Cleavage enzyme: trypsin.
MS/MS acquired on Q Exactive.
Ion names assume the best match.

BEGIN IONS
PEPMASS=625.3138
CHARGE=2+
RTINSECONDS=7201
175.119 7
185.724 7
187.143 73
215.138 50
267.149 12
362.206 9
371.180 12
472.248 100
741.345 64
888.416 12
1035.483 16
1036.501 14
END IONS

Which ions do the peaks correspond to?
y1 = 175.119, y4 = 472.248, y7 = 741.345, y7^2 = 371.180, y8 = 888.416, y9 = 1035.483, b2 = 215.138, b3 = 362.206, a2 = 187.143

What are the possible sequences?
#1 TIFFPGDPAER (prob. 99%)

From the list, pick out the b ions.
b2 and b3.

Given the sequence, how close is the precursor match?
The calculated value is m/z 625.3142, and the resulting error is -0.7 ppm.